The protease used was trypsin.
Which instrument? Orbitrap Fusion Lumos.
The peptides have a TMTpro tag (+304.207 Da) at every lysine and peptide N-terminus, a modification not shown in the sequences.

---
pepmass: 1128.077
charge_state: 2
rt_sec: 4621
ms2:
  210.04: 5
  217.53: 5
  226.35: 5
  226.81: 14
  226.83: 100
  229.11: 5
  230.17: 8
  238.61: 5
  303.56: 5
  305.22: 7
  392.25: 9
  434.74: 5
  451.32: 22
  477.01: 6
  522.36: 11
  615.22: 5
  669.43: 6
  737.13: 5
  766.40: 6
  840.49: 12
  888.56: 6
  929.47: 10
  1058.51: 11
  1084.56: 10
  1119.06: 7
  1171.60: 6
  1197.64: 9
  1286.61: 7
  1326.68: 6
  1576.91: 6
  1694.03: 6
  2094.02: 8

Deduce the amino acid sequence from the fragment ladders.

The precursor's neutral mass is 2254.139 Da, given m/z 1128.077 and charge 2+.

Reading from the C-terminal end, the y series starts at water plus a proton (19.018):
y1 451.32: +432.30 = K(+304.21)
y2 522.36: +71.04 = A
y3 669.43: +147.07 = F
y5 840.49: +171.06 = a mass that would fit G + N
y7 1084.56: +244.07 = a mass that would fit D + E, or M(+15.99) + P
y8 1197.64: +113.08 = L/I
y9 1326.68: +129.04 = E
What is left from the last y ion to MH+: 928.47 = residues left unassigned

b ions: N-terminus first, starting mass one proton (1.007):
b1 392.25: +391.24 = S with the terminal +304.21
b? 766.40: +374.15 = residues left unassigned
b? 929.47: +163.07 = Y
b? 1058.51: +129.04 = E
b? 1171.60: +113.09 = L/I
b? 1286.61: +115.01 = D

The complement of y 840.49 lies 129.05 from b 1286.61: E

Putting the steps together: S(374.15 Da)YELDE(171.06 Da)FAK. This is not a full sequence. L = Leu or Ile.

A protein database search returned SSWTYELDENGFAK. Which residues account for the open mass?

- SWT: calculated 374.159, observed 374.15
- NG: calculated 171.064, observed 171.06
The peptide's calculated mass is 2254.140 Da.

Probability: 99%
Fragment annotation:
451.32 → y1 +K
522.36 → y2 +A
669.43 → y3 +F
840.49 → y5 +NG
1084.56 → y7 +DE
1197.64 → y8 +L
1326.68 → y9 +E
392.25 → b1 +S
766.40 → b4 +SWT
929.47 → b5 +Y
1058.51 → b6 +E
1171.60 → b7 +L
1286.61 → b8 +D
1119.06 → parent-H2O 2+
305.22 → cleaved tag